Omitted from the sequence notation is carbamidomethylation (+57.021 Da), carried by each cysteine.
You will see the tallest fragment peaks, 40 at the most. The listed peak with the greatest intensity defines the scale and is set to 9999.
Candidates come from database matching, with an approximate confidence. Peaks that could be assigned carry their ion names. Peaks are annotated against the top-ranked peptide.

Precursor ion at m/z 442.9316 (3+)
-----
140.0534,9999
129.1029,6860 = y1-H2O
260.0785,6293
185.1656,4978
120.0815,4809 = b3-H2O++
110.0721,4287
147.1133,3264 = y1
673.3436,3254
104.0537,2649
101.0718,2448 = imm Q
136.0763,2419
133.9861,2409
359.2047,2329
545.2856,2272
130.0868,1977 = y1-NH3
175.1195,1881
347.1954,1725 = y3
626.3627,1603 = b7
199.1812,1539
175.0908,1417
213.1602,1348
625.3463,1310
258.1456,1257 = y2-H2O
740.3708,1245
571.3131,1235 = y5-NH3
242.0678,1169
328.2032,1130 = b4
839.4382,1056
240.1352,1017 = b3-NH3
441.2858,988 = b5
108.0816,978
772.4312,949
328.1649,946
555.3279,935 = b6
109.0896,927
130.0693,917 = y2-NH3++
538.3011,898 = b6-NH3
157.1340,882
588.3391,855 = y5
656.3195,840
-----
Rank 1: KGAALNAIQIAEK
Certainty: very high
Formula: C58H103N17O18
Calculated mass: 1325.7667 Da
Matched intensity: 36%
From protein: Aspartate-semialdehyde dehydrogenase (asd, Q1Q2L9)
Protein positions: 332-344
Species: Kuenenia stuttgartiensis
Neutral mass: 1325.773 Da

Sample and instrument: The study's record names Candidatus Kuenenia stuttgartensis and Candidatus Brocadia sapporoensis. Protein cleavage by trypsin. Fragmentation by HCD; spectra measured on Q Exactive.